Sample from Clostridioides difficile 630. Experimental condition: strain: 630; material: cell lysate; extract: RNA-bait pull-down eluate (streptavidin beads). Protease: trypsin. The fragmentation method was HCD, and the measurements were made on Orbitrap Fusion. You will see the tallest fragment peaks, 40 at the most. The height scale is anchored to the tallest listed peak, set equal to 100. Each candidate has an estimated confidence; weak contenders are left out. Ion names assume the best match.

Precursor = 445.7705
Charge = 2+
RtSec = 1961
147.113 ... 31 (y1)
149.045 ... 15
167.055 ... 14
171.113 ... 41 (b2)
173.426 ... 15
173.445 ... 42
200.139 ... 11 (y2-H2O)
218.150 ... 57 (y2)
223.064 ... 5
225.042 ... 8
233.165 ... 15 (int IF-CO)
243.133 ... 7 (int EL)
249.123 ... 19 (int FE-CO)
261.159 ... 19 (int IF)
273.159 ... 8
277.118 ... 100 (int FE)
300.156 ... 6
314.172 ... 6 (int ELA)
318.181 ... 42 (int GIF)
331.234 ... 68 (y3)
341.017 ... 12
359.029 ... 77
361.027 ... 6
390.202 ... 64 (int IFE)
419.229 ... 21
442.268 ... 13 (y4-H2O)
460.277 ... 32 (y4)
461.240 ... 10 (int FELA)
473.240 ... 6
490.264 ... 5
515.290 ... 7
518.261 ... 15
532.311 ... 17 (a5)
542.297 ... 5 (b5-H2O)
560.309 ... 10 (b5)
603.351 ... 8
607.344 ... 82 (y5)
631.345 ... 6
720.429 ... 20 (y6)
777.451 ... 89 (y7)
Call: IGIFELAK 0.99
Chemical formula: C43H71N9O11; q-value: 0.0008; Stretches of unproven order: none